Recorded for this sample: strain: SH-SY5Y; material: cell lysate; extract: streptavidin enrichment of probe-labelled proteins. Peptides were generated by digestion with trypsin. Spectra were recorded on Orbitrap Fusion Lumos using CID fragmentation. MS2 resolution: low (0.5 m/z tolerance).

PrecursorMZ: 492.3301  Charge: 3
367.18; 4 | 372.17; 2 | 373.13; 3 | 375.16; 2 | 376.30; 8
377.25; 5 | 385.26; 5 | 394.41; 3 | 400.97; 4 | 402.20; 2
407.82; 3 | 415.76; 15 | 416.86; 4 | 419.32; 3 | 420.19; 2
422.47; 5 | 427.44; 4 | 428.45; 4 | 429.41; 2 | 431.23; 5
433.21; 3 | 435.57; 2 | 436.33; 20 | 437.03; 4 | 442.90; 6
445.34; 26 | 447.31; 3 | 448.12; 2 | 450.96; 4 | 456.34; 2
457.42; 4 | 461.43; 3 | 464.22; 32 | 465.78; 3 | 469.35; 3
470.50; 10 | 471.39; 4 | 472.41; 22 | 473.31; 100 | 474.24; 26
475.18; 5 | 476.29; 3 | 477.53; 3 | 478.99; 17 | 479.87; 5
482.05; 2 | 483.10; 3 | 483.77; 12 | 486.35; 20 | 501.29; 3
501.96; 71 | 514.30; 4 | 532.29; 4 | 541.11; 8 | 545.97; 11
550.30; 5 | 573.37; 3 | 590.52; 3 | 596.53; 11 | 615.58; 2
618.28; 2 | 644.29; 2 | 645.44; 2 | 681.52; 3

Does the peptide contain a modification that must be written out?
Modified: yes (a TMT 6/10/11-plex tag on K7 and a TMT 6/10/11-plex tag on K9).

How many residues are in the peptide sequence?
9 amino acid residues.

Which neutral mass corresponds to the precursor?
1473.968 Da. Working: subtract the proton mass 1.00728 from the m/z, then multiply by 3.

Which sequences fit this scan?
LGLTFLK[+229.1629]PK[+229.1629]
Confidence: 0.99

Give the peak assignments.
ion	m/z
y1	376.30
y2	473.31
y4²⁺	472.41
y5²⁺	545.97
y6²⁺	596.53
b4	385.26
b5	532.29
b7²⁺	501.96
precursor-H2O³⁺	486.35
y2 M+1	474.24

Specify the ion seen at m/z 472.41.
The signal at m/z 472.41 is annotated y4²⁺: the last 4 residues (LKPK), charge 2+.

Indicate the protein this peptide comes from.
Tubulin-specific chaperone D (TBCD, Q9BTW9), residues 304 to 312.